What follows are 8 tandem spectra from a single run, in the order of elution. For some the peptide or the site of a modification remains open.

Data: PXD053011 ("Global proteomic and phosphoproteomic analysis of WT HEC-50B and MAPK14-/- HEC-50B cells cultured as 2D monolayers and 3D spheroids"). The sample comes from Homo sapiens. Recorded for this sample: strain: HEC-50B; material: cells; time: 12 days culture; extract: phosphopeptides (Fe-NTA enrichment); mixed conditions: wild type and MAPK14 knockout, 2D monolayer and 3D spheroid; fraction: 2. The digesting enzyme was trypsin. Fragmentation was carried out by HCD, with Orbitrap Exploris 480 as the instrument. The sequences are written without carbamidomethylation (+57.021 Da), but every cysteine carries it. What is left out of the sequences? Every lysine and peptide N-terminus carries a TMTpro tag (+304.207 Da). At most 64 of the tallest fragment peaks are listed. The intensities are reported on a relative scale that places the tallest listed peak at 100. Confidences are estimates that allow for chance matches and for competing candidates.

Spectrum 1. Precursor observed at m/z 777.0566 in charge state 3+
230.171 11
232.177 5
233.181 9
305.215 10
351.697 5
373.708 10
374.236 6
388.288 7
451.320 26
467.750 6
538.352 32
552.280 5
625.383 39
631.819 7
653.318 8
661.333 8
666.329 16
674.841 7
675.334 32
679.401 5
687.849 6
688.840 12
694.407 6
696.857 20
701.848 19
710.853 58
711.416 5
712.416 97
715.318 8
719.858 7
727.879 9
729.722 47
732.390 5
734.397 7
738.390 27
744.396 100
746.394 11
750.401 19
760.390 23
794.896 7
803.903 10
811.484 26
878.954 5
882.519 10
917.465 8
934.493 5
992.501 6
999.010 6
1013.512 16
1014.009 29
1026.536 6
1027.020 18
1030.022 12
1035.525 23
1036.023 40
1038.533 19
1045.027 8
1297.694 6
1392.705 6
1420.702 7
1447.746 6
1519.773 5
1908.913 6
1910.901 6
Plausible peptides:
* TS[Phospho]RDTSPSSGSAVSSSK [50%]
* T[Phospho]SRDTSPSSGSAVSSSK [25%]
* TSRDTS[Phospho]PSSGSAVSSSK [20%]
Precursor neutral mass: 2328.148 Da
Peak annotations, taking the likeliest candidate:
451.320 → y1 +K
538.352 → y2 +S
625.383 → y3 +S
712.416 → y4 +S
811.484 → y5 +V
882.519 → y6 +A
1297.694 → y11
878.954 → y15 2+
694.407 → y4-H2O
373.708 → b4-H3PO4 2+
934.493 → b6-H3PO4
467.750 → b6-H3PO4 2+
631.819 → b10-H3PO4 2+
675.334 → b11-H3PO4 2+
715.318 → b11-H2O 2+
1420.702 → b12-H3PO4
710.853 → b12-H3PO4 2+
1519.773 → b13-H3PO4
760.390 → b13-H3PO4 2+
803.903 → b14-H3PO4 2+
744.396 → p-H3PO4 3+
305.215 → tag ion

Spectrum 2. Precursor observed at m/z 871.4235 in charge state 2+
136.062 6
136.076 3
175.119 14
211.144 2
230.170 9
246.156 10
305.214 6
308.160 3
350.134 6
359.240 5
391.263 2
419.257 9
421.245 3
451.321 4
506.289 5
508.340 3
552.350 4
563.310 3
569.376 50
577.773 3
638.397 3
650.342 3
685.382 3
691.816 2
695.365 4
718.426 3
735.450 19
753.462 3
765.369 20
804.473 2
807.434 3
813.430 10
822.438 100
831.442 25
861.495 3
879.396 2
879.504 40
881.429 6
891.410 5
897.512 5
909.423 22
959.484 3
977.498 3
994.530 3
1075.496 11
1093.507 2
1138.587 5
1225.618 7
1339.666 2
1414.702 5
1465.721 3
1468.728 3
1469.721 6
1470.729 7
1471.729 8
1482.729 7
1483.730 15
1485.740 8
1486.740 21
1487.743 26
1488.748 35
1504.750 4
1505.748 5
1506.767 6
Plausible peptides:
* NSGSDGSPS[Phospho]PLLAR [98%]
Monoisotopic mass: 1740.8368 Da
Mass error: -2.5 ppm
Share of listed intensity explained: 56%
Precursor neutral mass: 1740.832 Da
Peak annotations:
175.119 → y1 +R
246.156 → y2 +A
359.240 → y3 +L
569.376 → y5 +PL
419.257 → b1 +N
506.289 → b2 +S
563.310 → b3 +G
650.342 → b4 +S
765.369 → b5 +D
909.423 → b7 +GS
552.350 → y5-NH3
638.397 → y6-H3PO4
735.450 → y7-H3PO4
879.504 → y9-H3PO4
994.530 → y10-H3PO4
1138.587 → y12-H3PO4
1225.618 → y13-H3PO4
891.410 → b7-H2O
1075.496 → b9-H3PO4
391.263 → a1
881.429 → a7
822.438 → p-H3PO4 2+
211.144 → int(PL)
305.214 → tag ion

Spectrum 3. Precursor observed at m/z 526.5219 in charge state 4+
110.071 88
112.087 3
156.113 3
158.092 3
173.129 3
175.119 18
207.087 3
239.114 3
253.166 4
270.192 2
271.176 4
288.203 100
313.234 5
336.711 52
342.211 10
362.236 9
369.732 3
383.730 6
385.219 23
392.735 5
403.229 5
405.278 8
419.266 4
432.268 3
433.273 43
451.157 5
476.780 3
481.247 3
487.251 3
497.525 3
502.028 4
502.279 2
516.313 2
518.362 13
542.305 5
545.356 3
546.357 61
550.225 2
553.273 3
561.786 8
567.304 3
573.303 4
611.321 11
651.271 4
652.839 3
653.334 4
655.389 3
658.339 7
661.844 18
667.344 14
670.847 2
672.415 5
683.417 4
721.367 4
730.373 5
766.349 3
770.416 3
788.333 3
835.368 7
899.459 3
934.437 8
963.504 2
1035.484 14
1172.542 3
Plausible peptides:
* GALHTVS[Phospho]HEDIRDIR [98%]
Monoisotopic mass: 2102.0595 Da
Mass error: -0.5 ppm
Share of listed intensity explained: 81%
Precursor neutral mass: 2102.058 Da
Peak annotations:
175.119 → y1 +R
288.203 → y2 +I
403.229 → y3 +D
672.415 → y5 +IR
336.711 → y5 2+
362.236 → b1 +G
433.273 → b2 +A
546.357 → b3 +L
683.417 → b4 +H
342.211 → b4 2+
392.735 → b5 2+ +T
158.092 → y1-NH3
270.192 → y2-H2O
271.176 → y2-NH3
385.219 → y3-H2O
542.305 → y4-NH3
655.389 → y5-NH3
770.416 → y6-NH3
899.459 → y7-NH3
561.786 → y9-H3PO4 2+
611.321 → y10-H3PO4 2+
661.844 → y11-H3PO4 2+
730.373 → y12-H3PO4 2+
383.730 → b5-H2O 2+
476.780 → b7-H3PO4 2+
667.344 → b10-H3PO4 2+
405.278 → a2
518.362 → a3
502.028 → p-H3PO4 4+
239.114 → int(HT)
110.071 → imm(H)
112.087 → imm(R-NH3)
502.279 → p-H3PO4 4+ M+1

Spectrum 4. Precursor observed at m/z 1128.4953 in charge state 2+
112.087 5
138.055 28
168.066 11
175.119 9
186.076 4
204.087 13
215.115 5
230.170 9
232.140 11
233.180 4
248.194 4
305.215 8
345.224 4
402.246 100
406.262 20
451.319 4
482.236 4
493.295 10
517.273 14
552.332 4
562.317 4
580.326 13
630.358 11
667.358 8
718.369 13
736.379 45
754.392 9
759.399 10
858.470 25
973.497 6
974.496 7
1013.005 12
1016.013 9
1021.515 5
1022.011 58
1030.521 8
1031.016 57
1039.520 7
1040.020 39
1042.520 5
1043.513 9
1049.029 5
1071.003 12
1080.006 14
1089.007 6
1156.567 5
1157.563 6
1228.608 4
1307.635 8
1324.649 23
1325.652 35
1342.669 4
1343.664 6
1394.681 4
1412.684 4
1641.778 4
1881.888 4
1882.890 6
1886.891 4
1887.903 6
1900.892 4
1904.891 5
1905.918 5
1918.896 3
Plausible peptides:
* TSSSS[Phospho]PANS[Phospho]DVEIDGIGR [98%]
Monoisotopic mass: 2254.9681 Da
Mass error: +3.5 ppm
Share of listed intensity explained: 48%
Precursor neutral mass: 2254.976 Da
Peak annotations:
175.119 → y1 +R
232.140 → y2 +G
345.224 → y3 +I
402.246 → y4 +G
517.273 → y5 +D
630.358 → y6 +I
759.399 → y7 +E
858.470 → y8 +V
973.497 → y9 +D
406.262 → b1 +T
493.295 → b2 +S
580.326 → b3 +S
667.358 → b4 +S
215.115 → y2-NH3
1042.520 → y10-H3PO4
1156.567 → y11-H3PO4
1324.649 → y13-H3PO4
562.317 → b3-H2O
736.379 → b5-H3PO4
552.332 → a3
112.087 → imm(R-NH3)
305.215 → tag ion
1157.563 → y11-H3PO4 M+1
1325.652 → y13-H3PO4 M+1

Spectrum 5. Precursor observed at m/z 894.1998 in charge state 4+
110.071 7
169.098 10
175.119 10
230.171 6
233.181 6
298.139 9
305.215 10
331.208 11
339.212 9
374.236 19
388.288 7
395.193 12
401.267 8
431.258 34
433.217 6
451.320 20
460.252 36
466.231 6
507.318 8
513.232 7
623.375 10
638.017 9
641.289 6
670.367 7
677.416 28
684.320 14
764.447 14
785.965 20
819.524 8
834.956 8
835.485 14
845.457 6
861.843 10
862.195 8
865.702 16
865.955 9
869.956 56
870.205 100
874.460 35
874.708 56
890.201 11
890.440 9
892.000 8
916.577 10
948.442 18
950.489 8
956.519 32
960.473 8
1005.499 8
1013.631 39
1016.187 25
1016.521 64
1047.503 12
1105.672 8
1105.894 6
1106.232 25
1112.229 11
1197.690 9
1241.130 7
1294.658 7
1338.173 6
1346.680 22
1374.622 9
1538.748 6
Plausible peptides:
* GS[Phospho]PTRPNPPVRNLHQSGFSLSGTQVDEGVR [60%]
Precursor neutral mass: 3572.770 Da
Peak annotations:
175.119 → y1 +R
331.208 → y3 +GV
460.252 → y4 +E
960.473 → y9
1047.503 → y10 +S
1538.748 → y15
431.258 → b2-H3PO4
433.217 → b5-H2O 2+
110.071 → imm(H)
305.215 → tag ion

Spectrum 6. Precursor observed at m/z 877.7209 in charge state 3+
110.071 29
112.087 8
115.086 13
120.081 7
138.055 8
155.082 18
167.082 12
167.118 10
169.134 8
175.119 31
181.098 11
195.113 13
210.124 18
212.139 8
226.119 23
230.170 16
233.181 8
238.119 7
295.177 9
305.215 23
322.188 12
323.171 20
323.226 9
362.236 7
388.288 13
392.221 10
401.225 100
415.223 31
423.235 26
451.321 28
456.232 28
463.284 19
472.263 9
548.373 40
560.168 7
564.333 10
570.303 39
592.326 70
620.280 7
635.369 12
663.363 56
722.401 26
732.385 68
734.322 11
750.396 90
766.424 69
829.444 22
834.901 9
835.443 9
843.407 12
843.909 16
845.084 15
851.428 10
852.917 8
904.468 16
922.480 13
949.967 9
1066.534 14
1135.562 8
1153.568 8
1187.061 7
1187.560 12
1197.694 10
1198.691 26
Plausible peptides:
* GTEAS[Phospho]PPQNNSGSSS[Phospho]PVFTFR [75%]
* GTEASPPQNNS[Phospho]GSSS[Phospho]PVFTFR [15%]
* GTEAS[Phospho]PPQNNSGSS[Phospho]SPVFTFR [5%]
Precursor neutral mass: 2630.141 Da
Peak annotations, taking the likeliest candidate:
175.119 → y1 +R
322.188 → y2 +F
423.235 → y3 +T
570.303 → y4 +F
766.424 → y6 +PV
362.236 → b1 +G
463.284 → b2 +T
592.326 → b3 +E
663.363 → b4 +A
835.443 → y7-H3PO4
922.480 → y8-H3PO4
1066.534 → y10-H3PO4
1153.568 → y11-H3PO4
732.385 → b5-H3PO4
829.444 → b6-H3PO4
564.333 → a3
635.369 → a4
323.171 → int(PPQ)
112.087 → imm(R-NH3)
120.081 → imm(F)
305.215 → tag ion

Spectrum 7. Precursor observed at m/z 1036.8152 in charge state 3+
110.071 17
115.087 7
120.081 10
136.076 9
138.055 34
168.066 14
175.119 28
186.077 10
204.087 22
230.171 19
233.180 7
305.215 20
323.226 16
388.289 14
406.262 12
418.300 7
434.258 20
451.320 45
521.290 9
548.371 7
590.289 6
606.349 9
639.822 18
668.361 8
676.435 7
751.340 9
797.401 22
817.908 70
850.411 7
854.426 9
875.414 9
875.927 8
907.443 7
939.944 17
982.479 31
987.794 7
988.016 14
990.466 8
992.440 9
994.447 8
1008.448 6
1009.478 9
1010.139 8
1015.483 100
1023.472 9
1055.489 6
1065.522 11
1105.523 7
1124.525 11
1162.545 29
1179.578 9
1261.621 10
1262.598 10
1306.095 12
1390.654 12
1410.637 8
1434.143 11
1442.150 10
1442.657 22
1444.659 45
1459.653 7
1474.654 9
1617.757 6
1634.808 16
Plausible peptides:
* ESFEGQM[Oxidation]TEDNIEVGICNEAGFRR [99%]
Monoisotopic mass: 3107.4249 Da
Mass error: -0.4 ppm
Share of listed intensity explained: 52%
Precursor neutral mass: 3107.424 Da
Peak annotations:
175.119 → y1 +R
606.349 → y5
1179.578 → y10
590.289 → y10 2+
639.822 → y11 2+ +V
1634.808 → y14 +NIE
817.908 → y14 2+
875.414 → y15 2+ +D
939.944 → y16 2+ +E
990.466 → y17 2+ +T
434.258 → b1 +E
521.290 → b2 +S
668.361 → b3 +F
797.401 → b4 +E
854.426 → b5 +G
982.479 → b6 +Q
992.440 → y8-NH3
1105.523 → y9-NH3
1162.545 → y10-NH3
1261.621 → y11-NH3
1390.654 → y12-NH3
1065.522 → b7-CH4SO
1410.637 → b10-CH4SO
406.262 → a1
1015.483 → p-CH4SO 3+
120.081 → imm(F)
305.215 → tag ion

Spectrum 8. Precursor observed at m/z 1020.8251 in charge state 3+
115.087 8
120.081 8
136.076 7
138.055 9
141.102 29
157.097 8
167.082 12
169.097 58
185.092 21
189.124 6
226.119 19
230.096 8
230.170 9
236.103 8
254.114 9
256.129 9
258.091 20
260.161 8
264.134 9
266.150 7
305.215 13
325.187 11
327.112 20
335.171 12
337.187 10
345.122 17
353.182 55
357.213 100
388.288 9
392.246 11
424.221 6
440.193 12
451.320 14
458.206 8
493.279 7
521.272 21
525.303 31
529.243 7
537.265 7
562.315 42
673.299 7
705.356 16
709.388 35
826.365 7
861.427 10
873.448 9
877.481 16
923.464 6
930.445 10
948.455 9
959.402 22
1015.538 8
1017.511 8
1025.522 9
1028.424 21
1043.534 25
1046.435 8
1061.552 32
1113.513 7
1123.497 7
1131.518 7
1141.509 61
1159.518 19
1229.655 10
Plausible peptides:
* STS[Phospho]PSDSLPCSLAGSPAPSPAPSPAPAGL [80%]
* ST[Phospho]SPSDSLPCSLAGSPAPSPAPSPAPAGL [10%]
Precursor neutral mass: 3059.453 Da
Peak annotations, taking the likeliest candidate:
189.124 → y2 +GL
260.161 → y3 +A
357.213 → y4 +P
525.303 → y6 +PA
709.388 → y8 +PS
877.481 → y10 +PA
1061.552 → y12 +PS
1229.655 → y14 +PA
392.246 → b1 +S
959.402 → b6
1046.435 → b7 +S
1159.518 → b8 +L
562.315 → b3-H3PO4
826.365 → b5-H2O
861.427 → b6-H3PO4
948.455 → b7-H3PO4
1028.424 → b7-H2O
1141.509 → b8-H2O
1131.518 → a8
141.102 → int(PA-CO)
157.097 → int(PS-CO)
167.082 → int(PS-H2O)
169.097 → int(PA)
185.092 → int(PS)
226.119 → int(PAG)
230.096 → int(PC-CO)
256.129 → int(SPA)
258.091 → int(PC)
266.150 → int(PAP)
327.112 → int(PCS-H2O)
337.187 → int(PAPA)
345.122 → int(PCS)
353.182 → int(SPAP)
458.206 → int(SLPC)
521.272 → int(PAPSPA)
529.243 → int(PCSLA)
537.265 → int(PSPAPS)
305.215 → tag ion